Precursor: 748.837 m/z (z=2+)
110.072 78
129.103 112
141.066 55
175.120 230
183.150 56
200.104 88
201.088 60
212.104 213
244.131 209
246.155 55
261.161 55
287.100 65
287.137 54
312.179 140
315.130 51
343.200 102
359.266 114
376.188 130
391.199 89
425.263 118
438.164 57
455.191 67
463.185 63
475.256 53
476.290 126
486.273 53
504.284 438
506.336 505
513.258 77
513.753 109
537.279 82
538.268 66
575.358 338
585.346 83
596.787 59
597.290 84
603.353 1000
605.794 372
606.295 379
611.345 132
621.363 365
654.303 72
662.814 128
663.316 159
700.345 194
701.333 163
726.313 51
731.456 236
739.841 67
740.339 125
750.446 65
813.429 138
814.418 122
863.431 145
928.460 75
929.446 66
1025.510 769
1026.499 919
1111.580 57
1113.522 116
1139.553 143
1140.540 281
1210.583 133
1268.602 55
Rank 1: GDNPSYDHWLHR
ID confidence: confident, 99%
Modified residues: none | Chemical formula: C66H89N21O20 | Theoretical neutral mass: 1495.6593 Da | Matched intensity: 33% | Backbone bonds with an ion: 9 of 11 | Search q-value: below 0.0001 | Protein match: Branched-chain-amino-acid aminotransferase (ilvE, Q725L6) | Position in protein: 295-306 | Organism: Nitratidesulfovibrio vulgaris | Measured neutral mass: 1495.659 Da | Residues the ladder does not order: G1-D2, D7-H8
Explained peaks: 175.120 -> y1+, 312.179 -> y2+, 425.263 -> y3+, 611.345 -> y4+, 863.431 -> y6+, 1026.499 -> y7+, 513.753 -> y7++, 1113.522 -> y8+, 1210.583 -> y9+, 605.794 -> y9++, 662.814 -> y10++, 287.100 -> b3+, 596.787 -> y9-H2O++, 654.303 -> y10-NH3++, 739.841 -> precursor-H2O++, 463.185 -> int(PSYD), 110.072 -> Imm-H, 597.290 -> y9-H2O++ M+1, 606.295 -> y9++ M+1, 663.316 -> y10++ M+1

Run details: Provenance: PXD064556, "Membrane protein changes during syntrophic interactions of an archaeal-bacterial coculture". Organisms in this study: Nitratidesulfovibrio vulgaris str. Hildenborough and Methanococcus maripaludis S2. Proteins were proteolysed with trypsin. Instrument used: Orbitrap Exploris 480. Fragmentation used: HCD.